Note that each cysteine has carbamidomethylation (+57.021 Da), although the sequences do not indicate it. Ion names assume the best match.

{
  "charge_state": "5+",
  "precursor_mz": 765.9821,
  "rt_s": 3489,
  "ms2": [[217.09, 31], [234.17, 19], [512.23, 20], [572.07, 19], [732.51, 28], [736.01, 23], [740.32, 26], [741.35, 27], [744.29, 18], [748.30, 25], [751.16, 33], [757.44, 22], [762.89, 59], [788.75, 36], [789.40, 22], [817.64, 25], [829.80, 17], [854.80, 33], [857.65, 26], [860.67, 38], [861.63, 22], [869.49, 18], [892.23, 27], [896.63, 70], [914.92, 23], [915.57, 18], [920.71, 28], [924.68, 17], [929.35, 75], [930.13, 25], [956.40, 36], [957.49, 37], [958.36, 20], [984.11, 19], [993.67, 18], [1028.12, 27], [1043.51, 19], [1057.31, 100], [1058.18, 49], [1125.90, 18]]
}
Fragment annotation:
  1057.31 b18^2+
  860.67 b22^3+
  957.49 b24^3+ or b8-NH3
  956.40 y8
  788.75 b20^3+ or y13^2+
  751.16 b19^3+
  217.09 a2
  732.51 y12^2+
  892.23 b15^2+
  740.32 y6
  857.65 y14^2+
  817.64 b21^3+
  914.92 b23^3+
  512.23 y4
  234.17 y2
  984.11 b17-H2O^2+
  869.49 y7
  1125.90 b19^2+
Sequences that fit:
1. IMAEREDEELLRPVTTTQHLSEYKSELDFMSK (confidence 90%)
PTMs: none
Calculated monoisotopic mass: 3824.8601 Da
Precursor error: +3.7 ppm
Matched intensity: 46%
Backbone bonds with an ion: 12 of 31
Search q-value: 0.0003
Source protein: Titin (TTN, Q8WZ42)
Position in protein: 33123-33154

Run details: The sample comes from Homo sapiens. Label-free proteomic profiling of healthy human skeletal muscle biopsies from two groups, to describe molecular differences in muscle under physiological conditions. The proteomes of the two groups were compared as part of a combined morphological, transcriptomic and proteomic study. Sample conditions: material: skeletal muscle biopsy; clinical group: healthy (no neuromuscular disorder); extract: whole tissue protein lysate, tryptic digest. Protein cleavage by trypsin. Acquired on Orbitrap Fusion Lumos with HCD. Low-resolution MS/MS; allow 0.5 m/z on fragment masses.